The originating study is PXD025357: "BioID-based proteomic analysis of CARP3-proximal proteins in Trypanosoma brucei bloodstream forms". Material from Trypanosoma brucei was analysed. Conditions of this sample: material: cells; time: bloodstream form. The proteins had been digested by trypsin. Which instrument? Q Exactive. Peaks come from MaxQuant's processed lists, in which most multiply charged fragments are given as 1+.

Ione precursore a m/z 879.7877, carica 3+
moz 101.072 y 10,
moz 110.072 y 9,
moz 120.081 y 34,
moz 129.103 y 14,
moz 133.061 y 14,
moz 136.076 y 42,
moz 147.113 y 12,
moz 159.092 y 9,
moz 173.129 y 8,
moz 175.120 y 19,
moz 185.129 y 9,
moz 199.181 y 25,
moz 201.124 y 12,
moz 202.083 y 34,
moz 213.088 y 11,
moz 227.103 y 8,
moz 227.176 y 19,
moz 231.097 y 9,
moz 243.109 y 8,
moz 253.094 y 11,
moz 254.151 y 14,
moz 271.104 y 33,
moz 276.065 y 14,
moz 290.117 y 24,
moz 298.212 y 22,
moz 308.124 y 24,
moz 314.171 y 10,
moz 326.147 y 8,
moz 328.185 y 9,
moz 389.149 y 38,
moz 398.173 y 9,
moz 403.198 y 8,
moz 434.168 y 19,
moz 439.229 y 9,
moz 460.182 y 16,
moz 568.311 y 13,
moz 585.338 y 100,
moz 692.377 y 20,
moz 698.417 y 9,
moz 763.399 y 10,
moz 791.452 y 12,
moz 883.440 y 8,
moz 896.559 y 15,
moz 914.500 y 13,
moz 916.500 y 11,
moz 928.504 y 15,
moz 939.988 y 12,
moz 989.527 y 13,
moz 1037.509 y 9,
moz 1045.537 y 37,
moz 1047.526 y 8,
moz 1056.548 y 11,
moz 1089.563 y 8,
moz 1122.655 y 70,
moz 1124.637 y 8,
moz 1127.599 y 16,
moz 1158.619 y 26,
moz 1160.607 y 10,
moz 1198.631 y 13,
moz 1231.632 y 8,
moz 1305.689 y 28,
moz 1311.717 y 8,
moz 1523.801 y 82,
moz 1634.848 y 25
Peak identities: 175.120 = y1; 692.377 = y6; 791.452 = y7; 928.504 = y8; 1056.548 = y9; 1127.599 = y10; 1198.631 = y11; 1311.717 = y12; 1523.801 = y14; 883.440 = y16 2+; 939.988 = y17 2+; 989.527 = y18 2+; 1634.848 = y15-NH3; 1231.632 = y22-NH3 2+; 254.151 = b3-H2O; 328.185 = internal-DIV; 389.149 = internal-LC[Carbamidomethyl]D; 101.072 = imm Q; 110.072 = imm H
Sequence: ASLC[Carbamidomethyl]DIVLNQPDIAAQHVSLSVMR 99%
Error: -0.1 ppm | Share of listed intensity explained: 29% | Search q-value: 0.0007 | Observed mass: 2636.341 Da | Order not shown by the fragments: A1-I6, N9-Q10, P11-D12, S19-M23